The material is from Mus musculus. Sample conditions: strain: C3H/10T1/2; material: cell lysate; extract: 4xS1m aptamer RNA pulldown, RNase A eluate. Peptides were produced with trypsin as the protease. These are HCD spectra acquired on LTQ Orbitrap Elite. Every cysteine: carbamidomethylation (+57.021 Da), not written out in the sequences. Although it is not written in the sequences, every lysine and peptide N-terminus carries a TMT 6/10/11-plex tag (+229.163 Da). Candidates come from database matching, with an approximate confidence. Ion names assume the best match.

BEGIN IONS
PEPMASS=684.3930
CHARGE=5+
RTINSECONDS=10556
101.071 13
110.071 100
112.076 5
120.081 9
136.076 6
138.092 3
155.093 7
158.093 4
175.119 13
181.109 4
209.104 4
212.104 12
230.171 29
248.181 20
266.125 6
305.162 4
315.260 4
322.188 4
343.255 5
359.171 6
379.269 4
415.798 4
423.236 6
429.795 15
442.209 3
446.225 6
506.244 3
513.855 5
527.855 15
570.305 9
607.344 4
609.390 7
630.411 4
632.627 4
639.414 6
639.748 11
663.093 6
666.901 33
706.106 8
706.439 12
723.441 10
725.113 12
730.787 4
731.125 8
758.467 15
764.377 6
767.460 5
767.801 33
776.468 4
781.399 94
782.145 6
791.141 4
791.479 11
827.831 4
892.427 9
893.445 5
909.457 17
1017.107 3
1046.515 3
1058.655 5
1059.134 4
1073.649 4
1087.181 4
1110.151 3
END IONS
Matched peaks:
175.119,y1 +R
322.188,y2 +F
423.236,y3 +T
570.305,y4 +F
781.399,y6 +PN
909.457,y7 +Q
1046.515,y8 +H
343.255,b1 +I
379.269,b3++ +GK
429.795,b4++ +T
527.855,b6++ +PV
609.390,b7++ +Y
666.901,b8++ +D
723.441,b9++ +L
639.414,b11+++ +LK
663.093,b12+++ +A
1058.655,b13++ +E
706.106,b13+++
725.113,b14+++ +G
767.801,b15+++ +Q
791.479,b16+++ +A
158.093,y1-NH3
305.162,y2-NH3
764.377,y6-NH3
892.427,y7-NH3
446.225,y7-H2O++
315.260,a1
181.109,int AH-CO
209.104,int AH
212.104,int PN
266.125,int HQ
359.171,int PNF
101.071,immonium Q
110.071,immonium H
120.081,immonium F
136.076,immonium Y
230.171,cleaved tag
639.748,b11+++ M+1
706.439,b13+++ M+1
Best candidate: IGKTPVYDLLKAEGQAHQPNFTFR (0.99)
PTMs: only the fixed ones; Elemental formula: C149[13C]12H252N37[15N]3O41; Calculated mass: 3416.9177 Da; Precursor error: +3.2 ppm; Explained intensity: 80%; Bonds covered: 19 of 23; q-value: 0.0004; Residues whose order the peaks leave open: G2-K3, P5-V6, L10-K11, P19-N20